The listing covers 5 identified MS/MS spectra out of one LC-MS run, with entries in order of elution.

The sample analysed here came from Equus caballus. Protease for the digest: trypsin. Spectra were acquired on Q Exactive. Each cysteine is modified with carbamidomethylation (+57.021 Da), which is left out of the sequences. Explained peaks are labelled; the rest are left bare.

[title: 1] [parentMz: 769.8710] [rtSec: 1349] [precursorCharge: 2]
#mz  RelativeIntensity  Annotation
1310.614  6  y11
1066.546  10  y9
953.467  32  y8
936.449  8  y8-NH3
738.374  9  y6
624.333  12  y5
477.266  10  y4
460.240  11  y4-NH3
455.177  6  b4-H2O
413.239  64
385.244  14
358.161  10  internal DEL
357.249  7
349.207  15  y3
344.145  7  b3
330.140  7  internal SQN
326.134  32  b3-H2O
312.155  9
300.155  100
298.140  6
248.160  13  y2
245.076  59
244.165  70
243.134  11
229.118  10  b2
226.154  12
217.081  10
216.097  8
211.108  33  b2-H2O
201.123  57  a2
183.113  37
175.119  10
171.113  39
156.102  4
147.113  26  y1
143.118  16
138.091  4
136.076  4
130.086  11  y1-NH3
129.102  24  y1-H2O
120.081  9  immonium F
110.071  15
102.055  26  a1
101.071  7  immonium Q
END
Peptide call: EVDELSQNFQTTK (confidence 0.99)
Explained intensity: 44%; Source protein: Niban apoptosis regulator 1 (NIBAN1, A0A9L0THA7); Protein positions: 372-384; Stretches of unproven order: E1-V2, S6-Q7

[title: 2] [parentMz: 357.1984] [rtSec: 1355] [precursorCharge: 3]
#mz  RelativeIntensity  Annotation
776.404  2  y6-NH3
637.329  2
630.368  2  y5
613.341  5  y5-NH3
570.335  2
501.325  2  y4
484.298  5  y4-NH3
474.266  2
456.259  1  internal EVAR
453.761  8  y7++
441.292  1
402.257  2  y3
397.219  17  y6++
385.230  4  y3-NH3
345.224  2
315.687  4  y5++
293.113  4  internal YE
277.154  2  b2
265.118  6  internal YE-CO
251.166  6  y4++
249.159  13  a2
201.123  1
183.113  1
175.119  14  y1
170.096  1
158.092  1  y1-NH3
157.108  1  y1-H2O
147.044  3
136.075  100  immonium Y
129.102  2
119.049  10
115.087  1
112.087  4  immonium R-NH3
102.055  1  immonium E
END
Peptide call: YLYEVARR (confidence 0.99)
Explained intensity: 88%; Source protein: Albumin (ALB, P35747); Protein positions: 161-168; Stretches of unproven order: A6-R7

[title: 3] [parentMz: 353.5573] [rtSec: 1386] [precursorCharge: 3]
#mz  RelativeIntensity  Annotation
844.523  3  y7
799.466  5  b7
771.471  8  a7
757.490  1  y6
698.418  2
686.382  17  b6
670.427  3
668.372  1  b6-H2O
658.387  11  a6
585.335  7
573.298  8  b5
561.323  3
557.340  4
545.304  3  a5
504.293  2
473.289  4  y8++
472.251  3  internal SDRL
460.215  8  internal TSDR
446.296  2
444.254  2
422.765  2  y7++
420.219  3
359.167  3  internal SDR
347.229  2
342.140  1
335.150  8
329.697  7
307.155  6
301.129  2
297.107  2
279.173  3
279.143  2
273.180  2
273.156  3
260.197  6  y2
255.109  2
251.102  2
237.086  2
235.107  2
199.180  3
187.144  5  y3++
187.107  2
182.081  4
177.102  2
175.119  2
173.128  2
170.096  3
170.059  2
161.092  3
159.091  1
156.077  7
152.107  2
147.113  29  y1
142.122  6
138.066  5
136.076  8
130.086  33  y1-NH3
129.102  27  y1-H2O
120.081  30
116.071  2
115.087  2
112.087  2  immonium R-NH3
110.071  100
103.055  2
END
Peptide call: ITSDRLLIK (confidence 0.98)
Explained intensity: 41%; Stretches of unproven order: D4-R5

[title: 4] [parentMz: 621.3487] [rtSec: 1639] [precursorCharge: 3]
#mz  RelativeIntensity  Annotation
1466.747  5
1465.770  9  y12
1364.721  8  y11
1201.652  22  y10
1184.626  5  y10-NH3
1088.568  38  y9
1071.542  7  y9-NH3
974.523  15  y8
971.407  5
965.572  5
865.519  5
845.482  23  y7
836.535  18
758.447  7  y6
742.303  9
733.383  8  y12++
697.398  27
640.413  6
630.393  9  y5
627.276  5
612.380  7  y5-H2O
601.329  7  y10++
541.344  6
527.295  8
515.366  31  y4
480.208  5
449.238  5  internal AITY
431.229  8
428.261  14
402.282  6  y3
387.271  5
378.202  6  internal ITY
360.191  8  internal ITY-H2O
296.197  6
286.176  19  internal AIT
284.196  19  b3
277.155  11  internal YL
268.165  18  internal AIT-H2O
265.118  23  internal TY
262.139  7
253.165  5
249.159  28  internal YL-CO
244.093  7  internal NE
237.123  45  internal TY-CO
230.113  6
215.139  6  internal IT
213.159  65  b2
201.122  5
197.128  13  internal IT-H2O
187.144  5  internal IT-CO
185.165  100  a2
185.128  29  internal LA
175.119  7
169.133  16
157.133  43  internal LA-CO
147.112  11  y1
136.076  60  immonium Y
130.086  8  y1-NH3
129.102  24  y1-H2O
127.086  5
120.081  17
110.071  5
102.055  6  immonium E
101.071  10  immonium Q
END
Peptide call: VLAITYLNESQDLRVK (confidence 0.99)
Explained intensity: 79%; Source protein: Histidine-rich glycoprotein (hrg, A0A915VF08); Protein positions: 110-125; Stretches of unproven order: V1-L2, R14-V15

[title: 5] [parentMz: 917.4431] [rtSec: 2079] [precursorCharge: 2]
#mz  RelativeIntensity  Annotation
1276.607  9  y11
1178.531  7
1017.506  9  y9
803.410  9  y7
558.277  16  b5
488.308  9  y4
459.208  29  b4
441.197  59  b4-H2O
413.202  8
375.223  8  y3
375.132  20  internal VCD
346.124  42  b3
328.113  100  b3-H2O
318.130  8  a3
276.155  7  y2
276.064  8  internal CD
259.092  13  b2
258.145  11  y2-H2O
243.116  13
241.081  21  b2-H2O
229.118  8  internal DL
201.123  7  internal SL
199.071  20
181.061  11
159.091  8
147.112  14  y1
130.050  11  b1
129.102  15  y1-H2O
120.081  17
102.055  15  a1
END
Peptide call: (ac)-SESLVVCDVAEDLVEK (confidence 0.99)
Explained intensity: 84%; Source protein: Glia maturation factor (A0A9R1SQM9); Protein positions: 2-17; Stretches of unproven order: V6-C7, D8-V9, A10-D12